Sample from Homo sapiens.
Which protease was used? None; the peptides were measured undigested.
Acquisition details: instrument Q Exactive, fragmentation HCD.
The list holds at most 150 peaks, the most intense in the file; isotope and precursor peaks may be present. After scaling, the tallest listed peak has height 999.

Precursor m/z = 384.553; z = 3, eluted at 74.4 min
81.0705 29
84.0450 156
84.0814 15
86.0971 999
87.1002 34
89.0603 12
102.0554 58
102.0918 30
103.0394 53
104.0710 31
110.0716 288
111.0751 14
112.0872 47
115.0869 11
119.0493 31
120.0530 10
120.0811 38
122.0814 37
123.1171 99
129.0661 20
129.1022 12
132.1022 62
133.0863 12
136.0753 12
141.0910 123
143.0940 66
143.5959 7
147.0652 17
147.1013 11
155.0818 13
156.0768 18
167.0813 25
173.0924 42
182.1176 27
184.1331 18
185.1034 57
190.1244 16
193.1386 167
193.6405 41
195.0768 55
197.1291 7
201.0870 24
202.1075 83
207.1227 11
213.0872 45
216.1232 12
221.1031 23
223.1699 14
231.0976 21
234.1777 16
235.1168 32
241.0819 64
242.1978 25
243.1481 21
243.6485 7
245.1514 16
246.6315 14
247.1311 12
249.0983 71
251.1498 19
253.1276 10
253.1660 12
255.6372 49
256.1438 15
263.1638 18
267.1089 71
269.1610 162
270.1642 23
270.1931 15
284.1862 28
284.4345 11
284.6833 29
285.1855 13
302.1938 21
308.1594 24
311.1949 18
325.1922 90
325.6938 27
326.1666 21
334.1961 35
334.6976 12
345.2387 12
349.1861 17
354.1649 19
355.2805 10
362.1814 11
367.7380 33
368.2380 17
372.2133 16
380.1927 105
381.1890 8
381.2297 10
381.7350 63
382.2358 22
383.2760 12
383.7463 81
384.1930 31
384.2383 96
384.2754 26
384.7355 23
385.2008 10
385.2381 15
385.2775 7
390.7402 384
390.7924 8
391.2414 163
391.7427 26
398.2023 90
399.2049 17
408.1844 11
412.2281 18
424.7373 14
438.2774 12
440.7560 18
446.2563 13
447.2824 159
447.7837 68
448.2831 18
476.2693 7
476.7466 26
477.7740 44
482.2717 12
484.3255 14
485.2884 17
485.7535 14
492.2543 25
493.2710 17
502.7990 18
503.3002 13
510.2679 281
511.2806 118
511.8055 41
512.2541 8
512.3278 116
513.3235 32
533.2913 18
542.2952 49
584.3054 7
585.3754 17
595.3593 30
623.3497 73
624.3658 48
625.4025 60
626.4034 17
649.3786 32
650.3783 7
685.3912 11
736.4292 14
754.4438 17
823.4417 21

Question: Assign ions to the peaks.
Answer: 132.1022 y1 | 269.1610 y2 | 398.2023 y3 | 511.2806 y4 | 256.1438 y4^2 | 624.3658 y5 | 390.7402 y6^2 | 447.2824 y7^2 | 511.8055 y8^2 | 754.4438 b6 | 251.1498 y2-H2O | 380.1927 y3-H2O | 493.2710 y4-H2O | 381.7350 y6-H2O^2 | 438.2774 y7-H2O^2 | 502.7990 y8-H2O^2 | 241.0819 b2-H2O | 354.1649 b3-H2O | 510.2679 b4-H2O | 255.6372 b4-H2O^2 | 623.3497 b5-H2O | 736.4292 b6-H2O | 102.0554 a1 | 231.0976 a2 | 242.1978 int(IR-CO) | 249.0983 int(EH-H2O) | 267.1089 int(EH) | 270.1931 int(IR) | 383.2760 int(IRI) | 84.0450 E-H2O immonium | 86.0971 L/I immonium | 110.0716 H immonium | 112.0872 R-NH3 immonium | 87.1002 L/I immonium M+1 | 111.0751 H immonium M+1 | 270.1642 y2 M+1 | 382.2358 y6-H2O^2 M+1 | 391.2414 y6^2 M+1 | 391.7427 y6^2 M+2 | 399.2049 y3 M+1 | 447.7837 y7^2 M+1 | 448.2831 y7^2 M+2 | 503.3002 y8-H2O^2 M+1

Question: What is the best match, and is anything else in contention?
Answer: EEIRILEHL
Certainty: secure

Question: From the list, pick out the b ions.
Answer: b6.